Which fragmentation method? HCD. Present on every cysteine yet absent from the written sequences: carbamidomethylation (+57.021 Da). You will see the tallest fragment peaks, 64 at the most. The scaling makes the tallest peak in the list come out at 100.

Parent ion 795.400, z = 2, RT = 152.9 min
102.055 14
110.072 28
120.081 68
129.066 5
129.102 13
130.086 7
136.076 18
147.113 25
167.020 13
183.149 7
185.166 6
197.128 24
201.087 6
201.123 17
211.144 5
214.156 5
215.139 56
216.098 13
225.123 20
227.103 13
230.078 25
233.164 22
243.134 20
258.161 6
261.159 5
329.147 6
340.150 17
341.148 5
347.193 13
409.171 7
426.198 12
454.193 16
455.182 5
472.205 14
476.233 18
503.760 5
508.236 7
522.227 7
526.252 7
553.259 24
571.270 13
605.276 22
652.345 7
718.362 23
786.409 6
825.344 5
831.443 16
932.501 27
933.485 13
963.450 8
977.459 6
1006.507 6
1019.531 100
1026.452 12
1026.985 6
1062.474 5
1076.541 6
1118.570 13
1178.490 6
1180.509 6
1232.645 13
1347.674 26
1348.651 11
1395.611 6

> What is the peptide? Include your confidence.
ELDNVSTLLEEAEK (0.99)

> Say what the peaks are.
a1 = 102.055, y1-18 = 129.102, y1-17 = 130.086, y1 = 147.113, internal EA = 201.087, a2 = 215.139, b2-18 = 225.123, internal DN = 230.078, b2 = 243.134, internal DNV = 329.147, b3-18 = 340.150, y3 = 347.193, b4-18 = 454.193, b4-17 = 455.182, b4 = 472.205, y4 = 476.233, b5-18 = 553.259, b5 = 571.270, y5 = 605.276, y6 = 718.362, precursor-18^2 = 786.409, y7 = 831.443, y8 = 932.501, y9 = 1019.531, y11 = 1232.645, y12 = 1347.674